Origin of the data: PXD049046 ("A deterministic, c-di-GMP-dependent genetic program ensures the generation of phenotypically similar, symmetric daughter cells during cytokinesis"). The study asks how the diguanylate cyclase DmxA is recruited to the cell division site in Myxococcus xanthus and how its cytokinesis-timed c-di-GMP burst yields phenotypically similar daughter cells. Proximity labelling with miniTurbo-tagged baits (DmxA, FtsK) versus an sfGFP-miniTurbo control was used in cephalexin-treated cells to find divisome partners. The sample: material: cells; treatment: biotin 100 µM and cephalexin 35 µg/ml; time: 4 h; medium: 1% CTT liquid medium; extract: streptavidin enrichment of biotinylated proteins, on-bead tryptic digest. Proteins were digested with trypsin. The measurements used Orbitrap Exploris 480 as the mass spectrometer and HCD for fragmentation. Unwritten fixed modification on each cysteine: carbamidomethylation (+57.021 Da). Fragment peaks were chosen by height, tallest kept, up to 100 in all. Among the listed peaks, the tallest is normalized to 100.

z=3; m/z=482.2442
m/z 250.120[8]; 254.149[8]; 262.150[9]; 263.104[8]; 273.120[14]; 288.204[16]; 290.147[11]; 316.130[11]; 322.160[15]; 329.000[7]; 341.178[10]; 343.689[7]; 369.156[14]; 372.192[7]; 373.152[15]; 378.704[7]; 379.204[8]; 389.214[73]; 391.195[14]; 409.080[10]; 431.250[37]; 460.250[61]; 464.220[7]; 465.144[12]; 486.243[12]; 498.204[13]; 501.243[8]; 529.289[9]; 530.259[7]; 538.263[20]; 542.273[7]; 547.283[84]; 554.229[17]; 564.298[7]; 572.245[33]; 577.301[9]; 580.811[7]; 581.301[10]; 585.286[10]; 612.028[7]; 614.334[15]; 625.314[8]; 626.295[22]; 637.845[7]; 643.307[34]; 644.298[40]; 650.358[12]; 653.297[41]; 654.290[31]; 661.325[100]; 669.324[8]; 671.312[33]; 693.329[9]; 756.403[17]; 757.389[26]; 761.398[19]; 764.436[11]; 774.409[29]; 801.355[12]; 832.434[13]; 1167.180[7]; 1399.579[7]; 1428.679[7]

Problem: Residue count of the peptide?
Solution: Number of residues: 13.

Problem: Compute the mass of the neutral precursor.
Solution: The m/z less the proton mass (1.00728), all multiplied by 3, is 1443.711 Da.

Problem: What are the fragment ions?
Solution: 273.120 (y2-NH3), 290.147 (y2), 316.130 (int. WE), 322.160 (y6-H2O^2+), 369.156 (b3-NH3), 373.152 (int. WEG), 378.704 (y7-H2O^2+), 389.214 (y3), 460.250 (y4), 530.259 (y5-NH3), 547.283 (y5), 554.229 (b5-H2O), 572.245 (b5), 644.298 (y6-NH3), 653.297 (b6-H2O), 654.290 (b6-NH3), 661.325 (y6), 671.312 (b6), 756.403 (y7-H2O), 757.389 (y7-NH3), 774.409 (y7)

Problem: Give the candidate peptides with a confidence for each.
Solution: QAWEGVLNSAVDR [high, 99%]